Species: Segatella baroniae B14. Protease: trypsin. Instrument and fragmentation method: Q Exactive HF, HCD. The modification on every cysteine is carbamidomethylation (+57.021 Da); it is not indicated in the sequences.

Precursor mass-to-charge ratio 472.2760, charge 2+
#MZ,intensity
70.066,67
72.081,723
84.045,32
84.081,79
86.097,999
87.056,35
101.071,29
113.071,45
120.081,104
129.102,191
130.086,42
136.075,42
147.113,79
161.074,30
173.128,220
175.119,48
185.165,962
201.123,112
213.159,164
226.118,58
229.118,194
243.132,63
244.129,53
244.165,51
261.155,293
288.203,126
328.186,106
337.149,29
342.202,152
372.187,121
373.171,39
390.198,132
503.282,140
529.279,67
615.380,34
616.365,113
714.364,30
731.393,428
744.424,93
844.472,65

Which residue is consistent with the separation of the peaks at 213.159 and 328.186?
Delta = 115.027; match: aspartate (D) (residue mass 115.027).

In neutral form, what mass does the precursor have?
The calculation (m/z − 1.00728) × 2 returns 942.537 Da.

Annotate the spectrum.
147.113,y(1)
261.155,y(2)
390.198,y(3)
503.282,y(4)
616.365,y(5)
731.393,y(6)
844.472,y(7)
213.159,b(2)
328.186,b(3)
129.102,y(1)-H2O
130.086,y(1)-NH3
244.129,y(2)-NH3
372.187,y(3)-H2O
373.171,y(3)-NH3
714.364,y(6)-NH3
185.165,a(2)
201.123,int(ID-CO)
229.118,int(ID)
243.132,int(LE)
342.202,int(IDL)
72.081,Imm-V
84.045,Imm-E-H2O
84.081,Imm-K-NH3
86.097,Imm-L/I
87.056,Imm-N

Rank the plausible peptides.
VIDLLENK - very strong

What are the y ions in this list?
y1, y2, y3, y4, y5, y6 and y7.

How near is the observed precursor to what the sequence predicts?
Theoretical m/z = 472.2766, thus error = -1.2 ppm.